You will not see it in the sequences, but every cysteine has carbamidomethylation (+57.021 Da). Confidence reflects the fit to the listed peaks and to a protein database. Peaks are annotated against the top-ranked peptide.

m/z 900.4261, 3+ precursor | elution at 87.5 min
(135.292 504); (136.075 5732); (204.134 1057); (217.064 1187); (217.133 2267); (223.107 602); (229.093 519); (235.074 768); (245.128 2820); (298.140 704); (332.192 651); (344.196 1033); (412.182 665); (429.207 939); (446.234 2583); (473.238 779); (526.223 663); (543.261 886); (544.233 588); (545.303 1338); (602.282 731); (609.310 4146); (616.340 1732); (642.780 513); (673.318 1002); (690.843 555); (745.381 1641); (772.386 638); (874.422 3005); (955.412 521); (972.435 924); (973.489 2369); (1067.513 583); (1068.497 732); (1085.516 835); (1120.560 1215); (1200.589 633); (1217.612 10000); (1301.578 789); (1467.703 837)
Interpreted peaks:
ion	m/z
y2 +GK	204.13
y3 +Q	332.19
y4 +N	446.23
y5 +V	545.30
y6 +A	616.34
y7 +E	745.38
y8 +E	874.42
y9 +V	973.49
y10 +F	1120.56
y11 +P	1217.61
y11^2	609.31
y12^2 +Y	690.84
y13 +S	1467.70
b5	544.23
b9	972.44
b10 +L	1085.52
y4-NH3	429.21
y11-NH3	1200.59
b3-H2O	298.14
b4-H2O	412.18
b5-H2O	526.22
b9-NH3	955.41
b10-H2O	1067.51
b10-NH3	1068.50
b12-H2O	1301.58
internal M[Oxidation]S-H2O	217.06
internal PF-CO	217.13
internal NN	229.09
internal M[Oxidation]S	235.07
internal PF	245.13
internal PFV	344.20
internal PFVE	473.24
internal PFVEE	602.28
internal PFVEEA	673.32
Y immonium	136.08
Top hit: ESVNNSLNNLM[Oxidation]SYPFVEEAVNQGK, 99%
Mods: oxidation on M11
Formula: C115H179N31O42S
Precursor error: +0.7 ppm
Bond coverage: 15 of 23
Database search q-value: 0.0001
Order not fixed by the main ion series: E1-N5, S6-N9, G23-K24

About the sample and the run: The sample material stems from Marchantia polymorpha. The digesting enzyme was trypsin. Instrument: Q Exactive Plus, HCD.